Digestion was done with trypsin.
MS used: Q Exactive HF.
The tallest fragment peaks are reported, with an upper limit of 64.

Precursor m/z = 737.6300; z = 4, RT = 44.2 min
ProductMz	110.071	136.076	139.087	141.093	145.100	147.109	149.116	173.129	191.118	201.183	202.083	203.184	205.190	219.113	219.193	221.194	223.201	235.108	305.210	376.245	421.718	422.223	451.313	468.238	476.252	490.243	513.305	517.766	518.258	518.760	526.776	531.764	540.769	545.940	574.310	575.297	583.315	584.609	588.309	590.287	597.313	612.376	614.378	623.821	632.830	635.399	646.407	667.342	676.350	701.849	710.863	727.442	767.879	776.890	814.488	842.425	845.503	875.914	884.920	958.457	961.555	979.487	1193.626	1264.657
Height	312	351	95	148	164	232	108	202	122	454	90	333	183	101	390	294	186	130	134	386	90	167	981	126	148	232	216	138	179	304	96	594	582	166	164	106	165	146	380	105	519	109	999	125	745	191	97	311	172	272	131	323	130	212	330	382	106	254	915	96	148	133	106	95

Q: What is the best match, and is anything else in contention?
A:
1. [iTRAQ8plex]-AHVDDHTLASSNTDFAFSLYK[iTRAQ8plex] (firm)

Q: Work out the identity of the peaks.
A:
614.378 → y2
451.313 → y1
884.920 → b14++
632.830 → b9++
531.764 → b7-H2O++
540.769 → b7++
597.313 → b8++
376.245 → b1
842.425 → b5
588.309 → b8-H2O++
136.076 → immonium Y
814.488 → y4
110.071 → immonium H
667.342 → b10-H2O++
875.914 → b14-H2O++
490.243 → b6++
513.305 → b2
776.890 → b12++
518.258 → b12+++
676.350 → b10++
422.223 → b9+++
961.555 → y5
305.210 → intact tag
979.487 → b6
710.863 → b11-H2O++
235.108 → int. FS
767.879 → b12-H2O++
623.821 → b9-H2O++
191.118 → int. FA-CO
612.376 → b3
1193.626 → b8
590.287 → b14+++
219.113 → int. FA
958.457 → b15++
1264.657 → b9
421.718 → b5++
202.083 → int. SN

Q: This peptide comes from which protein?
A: Serpin domain-containing protein (LOC102174166, A0A452EWZ3), residues 104 to 124; the same sequence is also encoded elsewhere (other genes: 1).